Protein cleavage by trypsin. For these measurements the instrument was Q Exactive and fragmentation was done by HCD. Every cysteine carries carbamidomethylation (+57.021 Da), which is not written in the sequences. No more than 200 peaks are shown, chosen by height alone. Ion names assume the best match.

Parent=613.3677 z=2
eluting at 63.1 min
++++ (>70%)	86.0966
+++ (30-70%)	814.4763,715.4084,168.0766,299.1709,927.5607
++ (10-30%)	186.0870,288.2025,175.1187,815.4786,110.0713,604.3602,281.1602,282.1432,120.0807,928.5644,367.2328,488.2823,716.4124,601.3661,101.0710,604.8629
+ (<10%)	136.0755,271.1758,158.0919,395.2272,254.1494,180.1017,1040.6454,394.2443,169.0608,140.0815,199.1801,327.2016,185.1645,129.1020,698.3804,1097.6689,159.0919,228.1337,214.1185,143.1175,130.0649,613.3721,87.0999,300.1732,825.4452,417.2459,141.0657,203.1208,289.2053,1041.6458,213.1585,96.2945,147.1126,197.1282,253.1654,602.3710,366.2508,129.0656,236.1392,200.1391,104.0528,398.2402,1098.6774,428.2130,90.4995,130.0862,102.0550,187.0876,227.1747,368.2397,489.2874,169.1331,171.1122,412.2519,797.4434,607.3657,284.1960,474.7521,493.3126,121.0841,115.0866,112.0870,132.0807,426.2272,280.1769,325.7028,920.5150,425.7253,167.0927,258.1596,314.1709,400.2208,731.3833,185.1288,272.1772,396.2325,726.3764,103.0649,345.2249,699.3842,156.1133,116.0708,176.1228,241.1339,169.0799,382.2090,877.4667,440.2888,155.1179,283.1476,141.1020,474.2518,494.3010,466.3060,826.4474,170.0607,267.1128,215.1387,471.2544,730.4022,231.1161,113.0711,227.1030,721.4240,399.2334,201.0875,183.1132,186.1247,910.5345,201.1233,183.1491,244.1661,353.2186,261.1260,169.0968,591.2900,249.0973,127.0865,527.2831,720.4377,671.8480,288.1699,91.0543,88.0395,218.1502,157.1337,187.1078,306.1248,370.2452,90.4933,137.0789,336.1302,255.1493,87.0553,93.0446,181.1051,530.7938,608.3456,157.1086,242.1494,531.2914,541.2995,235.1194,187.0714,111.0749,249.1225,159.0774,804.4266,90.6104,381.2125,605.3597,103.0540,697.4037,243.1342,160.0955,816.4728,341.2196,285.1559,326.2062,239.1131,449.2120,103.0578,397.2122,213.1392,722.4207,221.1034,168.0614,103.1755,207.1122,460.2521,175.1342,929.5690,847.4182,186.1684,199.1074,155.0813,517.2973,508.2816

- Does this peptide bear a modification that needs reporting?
  No, nothing to report.

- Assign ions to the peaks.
  175.1187 -> y1 | 288.2025 -> y2 | 417.2459 -> y3 | 488.2823 -> y4 | 601.3661 -> y5 | 715.4084 -> y6 | 814.4763 -> y7 | 927.5607 -> y8 | 1040.6454 -> y9 | 1097.6689 -> y10 | 186.0870 -> b2 | 299.1709 -> b3 | 412.2519 -> b4 | 157.1086 -> y1-H2O | 399.2334 -> y3-H2O | 400.2208 -> y3-NH3 | 471.2544 -> y4-NH3 | 697.4037 -> y6-H2O | 698.3804 -> y6-NH3 | 797.4434 -> y7-NH3 | 910.5345 -> y8-NH3 | 168.0766 -> b2-H2O | 169.0608 -> b2-NH3 | 281.1602 -> b3-H2O | 282.1432 -> b3-NH3 | 394.2443 -> b4-H2O | 395.2272 -> b4-NH3 | 493.3126 -> b5-H2O | 494.3010 -> b5-NH3 | 608.3456 -> b6-NH3 | 720.4377 -> b7-H2O | 721.4240 -> b7-NH3 | 920.5150 -> b9-H2O | 101.0710 -> a1 | 158.0919 -> a2 | 271.1758 -> a3 | 604.3602 -> parent-H2O++ | 143.1175 -> internal GI-CO | 157.1337 -> internal LA-CO | 171.1122 -> internal GI | 185.1288 -> internal LA | 185.1645 -> internal IV-CO | 186.1247 -> internal VN-CO | 199.1801 -> internal II-CO | 200.1391 -> internal NL-CO | 201.0875 -> internal AE | 213.1585 -> internal IV | 214.1185 -> internal VN | 215.1387 -> internal EL-CO | 227.1747 -> internal II | 228.1337 -> internal NL | 243.1342 -> internal EL | 284.1960 -> internal GII | 314.1709 -> internal LAE | 327.2016 -> internal IVN | 398.2402 -> internal VNLA | 428.2130 -> internal NLAE | 440.2888 -> internal IIVN | 86.0966 -> immonium L/I | 87.0553 -> immonium N | 102.0550 -> immonium E | 112.0870 -> immonium R-NH3 | 87.0999 -> immonium L/I M+1 | 169.0799 -> b2-H2O M+1 | 176.1228 -> y1 M+1 | 186.1684 -> internal IV-CO M+1 | 272.1772 -> a3 M+1 | 283.1476 -> b3-NH3 M+1 | 289.2053 -> y2 M+1 | 300.1732 -> b3 M+1 | 396.2325 -> b4-NH3 M+1 | 489.2874 -> y4 M+1 | 602.3710 -> y5 M+1 | 604.8629 -> parent-H2O++ M+1 | 605.3597 -> parent-H2O++ M+2 | 699.3842 -> y6-NH3 M+1 | 716.4124 -> y6 M+1 | 722.4207 -> b7-NH3 M+1 | 815.4786 -> y7 M+1 | 928.5644 -> y8 M+1 | 929.5690 -> y8 M+2 | 1041.6458 -> y9 M+1 | 1098.6774 -> y10 M+1

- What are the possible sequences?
  QGIIVNLAELR - 99%

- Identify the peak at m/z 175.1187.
  The peak at m/z 175.1187 is y1: the last residue (R), charge 1+.

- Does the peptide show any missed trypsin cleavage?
  None.

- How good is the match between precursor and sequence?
  The calculated value is m/z 613.3668, and the resulting error is +1.5 ppm.